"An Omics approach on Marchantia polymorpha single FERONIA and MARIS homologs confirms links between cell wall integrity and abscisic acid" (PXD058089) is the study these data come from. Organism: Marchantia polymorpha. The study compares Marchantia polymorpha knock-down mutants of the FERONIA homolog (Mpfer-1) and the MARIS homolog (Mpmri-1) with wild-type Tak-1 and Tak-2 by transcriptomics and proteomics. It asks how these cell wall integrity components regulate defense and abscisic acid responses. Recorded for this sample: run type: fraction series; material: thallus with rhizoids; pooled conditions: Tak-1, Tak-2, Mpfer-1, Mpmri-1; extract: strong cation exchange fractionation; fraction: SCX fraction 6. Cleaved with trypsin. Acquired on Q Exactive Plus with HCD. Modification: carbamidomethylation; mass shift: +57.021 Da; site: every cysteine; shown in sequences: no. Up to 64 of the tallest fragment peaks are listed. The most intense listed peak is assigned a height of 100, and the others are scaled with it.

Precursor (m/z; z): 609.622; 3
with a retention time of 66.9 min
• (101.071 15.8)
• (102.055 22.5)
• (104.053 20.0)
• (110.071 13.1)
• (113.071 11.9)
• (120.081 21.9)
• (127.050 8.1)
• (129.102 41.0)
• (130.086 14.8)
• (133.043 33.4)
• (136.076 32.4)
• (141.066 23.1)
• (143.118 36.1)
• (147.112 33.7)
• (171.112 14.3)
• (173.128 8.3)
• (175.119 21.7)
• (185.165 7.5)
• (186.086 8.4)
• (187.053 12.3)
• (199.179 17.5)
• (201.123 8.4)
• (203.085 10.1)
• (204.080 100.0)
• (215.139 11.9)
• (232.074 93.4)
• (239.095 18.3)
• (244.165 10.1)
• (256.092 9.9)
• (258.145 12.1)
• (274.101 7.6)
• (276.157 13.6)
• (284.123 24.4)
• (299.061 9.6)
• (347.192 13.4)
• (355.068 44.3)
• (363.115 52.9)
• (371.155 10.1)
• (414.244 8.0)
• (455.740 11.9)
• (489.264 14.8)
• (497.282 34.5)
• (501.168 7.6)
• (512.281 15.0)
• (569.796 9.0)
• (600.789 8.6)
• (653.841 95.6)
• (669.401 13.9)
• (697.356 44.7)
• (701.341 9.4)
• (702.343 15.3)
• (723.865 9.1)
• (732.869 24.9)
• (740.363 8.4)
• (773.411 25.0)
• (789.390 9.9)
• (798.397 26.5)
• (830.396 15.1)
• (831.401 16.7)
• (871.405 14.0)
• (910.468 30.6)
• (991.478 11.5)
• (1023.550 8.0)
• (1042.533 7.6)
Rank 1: CAMASPADIHNAVAAAEK
Reliability: 99%
Formula: C75H123N23O26S2 | Calculated mass: 1825.8451 Da | Bonds covered: 12 of 17
Matched peaks: 204.080 = a2+, 653.841 = y13++, 232.074 = b2+, 363.115 = b3+, 697.356 = y14++, 129.102 = y1-H2O+, 143.118 = int AV-CO, 147.112 = y1+, 133.043 = a1+, 910.468 = y9+, 798.397 = y16++, 773.411 = y8+, 732.869 = y15++, 284.123 = int PAD, 102.055 = immonium E, 104.053 = immonium M, 512.281 = y10++, 130.086 = y1-NH3+, 489.264 = y5+, 171.112 = int AV, 276.157 = y2+, 347.192 = y3+, 110.071 = immonium H, 258.145 = y2-H2O+, 455.740 = y9++, 203.085 = int AM, 371.155 = int SPAD, 789.390 = y16-H2O++, 723.865 = y15-H2O++, 569.796 = y11++, 186.086 = int NA, 1023.550 = y10+